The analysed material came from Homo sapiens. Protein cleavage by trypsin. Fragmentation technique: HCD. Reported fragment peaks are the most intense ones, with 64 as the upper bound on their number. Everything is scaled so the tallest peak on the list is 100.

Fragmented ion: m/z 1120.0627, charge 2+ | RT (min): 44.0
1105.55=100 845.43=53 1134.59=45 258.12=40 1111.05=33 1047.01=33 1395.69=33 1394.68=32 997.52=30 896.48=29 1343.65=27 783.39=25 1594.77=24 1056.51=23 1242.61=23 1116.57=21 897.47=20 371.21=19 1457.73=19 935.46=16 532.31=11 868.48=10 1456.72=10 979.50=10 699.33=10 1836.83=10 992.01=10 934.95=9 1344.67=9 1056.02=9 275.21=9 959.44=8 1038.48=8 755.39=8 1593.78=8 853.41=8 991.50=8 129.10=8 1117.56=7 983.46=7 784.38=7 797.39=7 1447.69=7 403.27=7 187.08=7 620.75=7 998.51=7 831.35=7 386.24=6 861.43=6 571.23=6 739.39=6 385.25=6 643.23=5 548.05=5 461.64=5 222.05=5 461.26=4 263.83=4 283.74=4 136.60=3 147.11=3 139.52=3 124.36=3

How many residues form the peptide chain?
Residue count: 18.

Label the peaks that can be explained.
y1-H2O (129.10); y1 (147.11); b2 (258.12); y2 (275.21); b3 (371.21); y3-H2O (385.25); y3-NH3 (386.24); y3 (403.27); y4 (532.31); int(PSEEQ) (571.23); int(PSEEQK) (699.33); b6 (783.39); y13 2+ (797.39); y7 (845.43); y14 2+ (861.43); a7 (868.48); b7 (896.48); y15 2+ (934.95); y15 2+ iso1 (935.46); b8-H2O (979.50); y16 2+ (991.50); b8 (997.52); b17-NH3 2+ (1038.48); b17 2+ (1047.01); y9 (1105.55); precursor-H2O 2+ (1111.05); b9-H2O (1116.57); b9-NH3 (1117.56); b9 (1134.59); y10 (1242.61); y11 (1343.65); b11 (1394.68); b11 iso1 (1395.69); y12 (1456.72); y13 (1593.78); b15 (1836.83)

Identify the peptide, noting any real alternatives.
AWLFQHLTHPYPSEEQKK, 0.99

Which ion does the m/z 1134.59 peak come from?
m/z 1134.59 is identified as b9, representing the first 9 residues (AWLFQHLTH), charge 1+.